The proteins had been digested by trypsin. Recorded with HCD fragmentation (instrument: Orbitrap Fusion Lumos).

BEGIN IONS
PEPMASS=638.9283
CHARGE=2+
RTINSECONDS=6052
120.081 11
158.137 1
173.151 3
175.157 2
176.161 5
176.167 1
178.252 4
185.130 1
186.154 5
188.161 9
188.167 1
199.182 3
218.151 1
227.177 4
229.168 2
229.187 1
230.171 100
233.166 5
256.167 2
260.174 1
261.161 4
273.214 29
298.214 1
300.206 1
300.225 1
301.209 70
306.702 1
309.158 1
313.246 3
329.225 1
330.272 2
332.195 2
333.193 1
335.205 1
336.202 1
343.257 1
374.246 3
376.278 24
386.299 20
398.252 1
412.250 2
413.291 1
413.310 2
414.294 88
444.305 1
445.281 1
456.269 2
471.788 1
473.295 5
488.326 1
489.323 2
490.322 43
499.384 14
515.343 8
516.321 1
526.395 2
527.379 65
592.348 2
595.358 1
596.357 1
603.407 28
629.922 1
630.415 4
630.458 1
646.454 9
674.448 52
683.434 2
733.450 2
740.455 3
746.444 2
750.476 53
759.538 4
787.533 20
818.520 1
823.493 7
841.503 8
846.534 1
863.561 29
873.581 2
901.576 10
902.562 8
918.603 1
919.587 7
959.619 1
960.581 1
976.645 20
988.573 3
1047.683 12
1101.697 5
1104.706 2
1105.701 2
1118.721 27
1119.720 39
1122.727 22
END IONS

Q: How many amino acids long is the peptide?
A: Residues: 7.

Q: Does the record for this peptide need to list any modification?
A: Yes, a TMT 6/10/11-plex tag on the N-terminus and a TMT 6/10/11-plex tag on K7.

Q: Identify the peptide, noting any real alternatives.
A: [TMT6plex]-ALIFINK[TMT6plex] (confidence 99%)

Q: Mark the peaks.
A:
ion	m/z
imm(F)	120.08
int(LI-CO)	199.18
int(LI)	227.18
whole tag	230.17
int(IF-CO)	233.17
int(IF)	261.16
a1	273.21
b1	301.21
int(LIF)	374.25
y1	376.28
a2	386.30
b2	414.29
y2-NH3	473.30
y2	490.32
a3	499.38
b3	527.38
y3	603.41
prec-H2O++	629.92
prec-NH3++	630.42
a4	646.45
b4	674.45
y4-NH3	733.45
y4	750.48
a5	759.54
b5	787.53
y5-NH3	846.53
y5	863.56
a6	873.58
b6	901.58
y6-NH3	959.62
y6	976.65

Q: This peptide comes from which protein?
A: DEAD/DEAH box helicase domain protein (Dhaf_2927, B8FYM7), residues 251 to 257.

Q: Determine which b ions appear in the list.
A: b1, b2, b3, b4, b5 and b6.

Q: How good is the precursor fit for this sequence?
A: Calculated m/z 638.9233 implies an error of +7.8 ppm.

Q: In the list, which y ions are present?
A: y1, y2, y3, y4, y5 and y6.